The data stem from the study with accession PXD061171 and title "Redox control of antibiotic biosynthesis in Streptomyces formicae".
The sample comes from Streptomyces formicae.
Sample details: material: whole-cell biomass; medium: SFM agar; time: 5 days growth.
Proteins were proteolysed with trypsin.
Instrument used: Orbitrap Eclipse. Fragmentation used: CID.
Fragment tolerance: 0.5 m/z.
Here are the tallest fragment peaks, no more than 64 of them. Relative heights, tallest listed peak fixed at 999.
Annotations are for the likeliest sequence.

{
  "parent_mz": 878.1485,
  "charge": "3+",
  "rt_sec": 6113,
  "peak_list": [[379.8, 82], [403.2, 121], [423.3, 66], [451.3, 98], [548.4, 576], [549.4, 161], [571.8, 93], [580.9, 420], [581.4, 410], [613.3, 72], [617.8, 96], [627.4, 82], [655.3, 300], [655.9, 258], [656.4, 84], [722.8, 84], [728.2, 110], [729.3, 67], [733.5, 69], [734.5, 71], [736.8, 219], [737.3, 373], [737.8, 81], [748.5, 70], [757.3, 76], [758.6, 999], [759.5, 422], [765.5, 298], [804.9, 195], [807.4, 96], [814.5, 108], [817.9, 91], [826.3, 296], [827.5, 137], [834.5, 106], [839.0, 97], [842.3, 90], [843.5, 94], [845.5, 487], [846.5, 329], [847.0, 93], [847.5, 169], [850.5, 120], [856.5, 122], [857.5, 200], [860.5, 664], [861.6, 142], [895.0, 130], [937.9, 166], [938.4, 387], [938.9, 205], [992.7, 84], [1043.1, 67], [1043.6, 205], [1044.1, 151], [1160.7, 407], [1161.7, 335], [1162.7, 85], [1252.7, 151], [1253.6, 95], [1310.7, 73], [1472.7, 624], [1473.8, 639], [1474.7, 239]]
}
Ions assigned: 379.8 (y4^2), 423.3 (y5^2), 451.3 (y1), 548.4 (y2), 549.4 (y2 M+1), 580.9 (y8^2), 655.3 (b9^2), 737.3 (b10^2), 758.6 (y4), 759.5 (y4 M+1), 826.3 (b4), 827.5 (b4 M+1), 845.5 (y5), 846.5 (y5 M+1), 938.4 (b14^2), 992.7 (y6), 1043.1 (b16^2), 1160.7 (y8), 1161.7 (y8 M+1), 1252.7 (b8), 1253.6 (b8 M+1), 1472.7 (b10), 1473.8 (b10 M+1)
Top candidate: (+304.21)-FSTWPDTLGYPAFSPLPK(+304.21) (good, 90%)
Mods: a TMTpro tag on the N-terminus and a TMTpro tag on K18; Calculated mass: 2631.4234 Da; Bonds covered: 9 of 17; From protein: Oligopeptide ABC transporter, periplasmic oligopeptide-binding protein OppA (KY5_5224, A0A291QF59); Position in protein: 178-195; Taxon: Streptomyces formicae